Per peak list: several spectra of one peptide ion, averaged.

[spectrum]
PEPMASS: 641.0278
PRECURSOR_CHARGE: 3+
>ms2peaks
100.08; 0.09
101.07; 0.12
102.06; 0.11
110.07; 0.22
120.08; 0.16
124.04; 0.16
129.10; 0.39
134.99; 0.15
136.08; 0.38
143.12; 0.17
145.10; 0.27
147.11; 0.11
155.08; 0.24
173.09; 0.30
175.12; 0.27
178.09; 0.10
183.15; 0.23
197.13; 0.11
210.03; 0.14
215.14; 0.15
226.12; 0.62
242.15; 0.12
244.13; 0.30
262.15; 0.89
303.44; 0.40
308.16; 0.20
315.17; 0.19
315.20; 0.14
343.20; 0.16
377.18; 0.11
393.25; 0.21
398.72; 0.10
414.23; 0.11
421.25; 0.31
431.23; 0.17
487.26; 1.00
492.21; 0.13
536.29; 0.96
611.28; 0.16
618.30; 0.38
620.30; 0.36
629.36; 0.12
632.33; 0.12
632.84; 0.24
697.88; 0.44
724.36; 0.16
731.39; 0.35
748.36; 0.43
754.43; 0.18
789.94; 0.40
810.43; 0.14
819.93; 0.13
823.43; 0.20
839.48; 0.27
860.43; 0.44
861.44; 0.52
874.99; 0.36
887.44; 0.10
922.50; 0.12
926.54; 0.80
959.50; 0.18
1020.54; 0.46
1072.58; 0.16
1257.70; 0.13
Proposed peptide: ATAVAIHGKLVELMPQSR (0.99)
Modified residues: none
Formula: C84H145N25O24S
Calculated mass: 1920.0615 Da
Bond coverage: 14 of 17
Source protein: High-affinity zinc uptake system protein ZnuA (znuA, P39172)
Protein positions: 153-170
Organism: Escherichia coli
Fragment ions:
m/z 101.07: immonium Q
m/z 102.06: immonium E
m/z 110.07: immonium H
m/z 145.10: a2
m/z 155.08: b2-H2O
m/z 173.09: b2
m/z 175.12: y1
m/z 226.12: b3-H2O
m/z 242.15: AVA internal
m/z 244.13: b3
m/z 262.15: y2
m/z 315.20: a4
m/z 343.20: b4
m/z 414.23: b5
m/z 487.26: y4
m/z 618.30: y5
m/z 697.88: y12^2+
m/z 731.39: y6
m/z 754.43: y13^2+
m/z 789.94: y14^2+
m/z 839.48: y15^2+
m/z 860.43: y7
m/z 874.99: y16^2+
m/z 959.50: y8
m/z 1072.58: y9
m/z 1257.70: y11

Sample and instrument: Derived from Escherichia coli. Fragmentation method: HCD.